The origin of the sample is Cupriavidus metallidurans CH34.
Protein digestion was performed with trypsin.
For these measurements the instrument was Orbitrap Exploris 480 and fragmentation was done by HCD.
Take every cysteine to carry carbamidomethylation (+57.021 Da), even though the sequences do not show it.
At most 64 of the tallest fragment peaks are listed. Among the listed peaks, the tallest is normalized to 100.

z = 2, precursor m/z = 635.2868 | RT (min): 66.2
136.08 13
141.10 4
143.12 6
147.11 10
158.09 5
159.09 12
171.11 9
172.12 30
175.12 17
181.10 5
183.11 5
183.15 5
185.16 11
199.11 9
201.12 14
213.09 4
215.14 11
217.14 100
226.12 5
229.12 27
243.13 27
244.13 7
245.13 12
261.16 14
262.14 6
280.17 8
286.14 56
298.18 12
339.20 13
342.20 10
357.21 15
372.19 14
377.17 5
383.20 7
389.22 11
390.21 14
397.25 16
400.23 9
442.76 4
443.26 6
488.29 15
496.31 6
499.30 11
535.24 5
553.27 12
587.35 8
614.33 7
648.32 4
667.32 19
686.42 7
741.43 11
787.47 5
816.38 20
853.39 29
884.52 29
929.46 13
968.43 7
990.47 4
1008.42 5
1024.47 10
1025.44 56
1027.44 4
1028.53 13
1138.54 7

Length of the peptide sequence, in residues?
The peptide has 11 residues.

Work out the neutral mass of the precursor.
1268.559 Da, the result of (m/z minus 1.00728) times 2.

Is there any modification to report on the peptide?
Reportable modification: yes; deamidation on N4.

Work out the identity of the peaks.
175.12 [y_1 +R], 390.21 [y_4 +GTG], 553.27 [y_5 +Y], 667.32 [y_6 +N], 853.39 [y_7 +W], 968.43 [y_8 +N(deam)], 1025.44 [y_9 +G], 1138.54 [y_10 +I], 245.13 [b_2 +MI], 158.09 [y_1-NH3], 1008.42 [y_9-NH3], 217.14 [a_2], 286.14 [int(IGN(deam))], 136.08 [Y immonium], 159.09 [W immonium]

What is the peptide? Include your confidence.
MIGN(deam)WNYGTGR - 98%

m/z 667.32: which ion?
The identity of the m/z 667.32 peak is y_6: the last 6 residues (NYGTGR), charge 1+.

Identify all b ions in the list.
b2.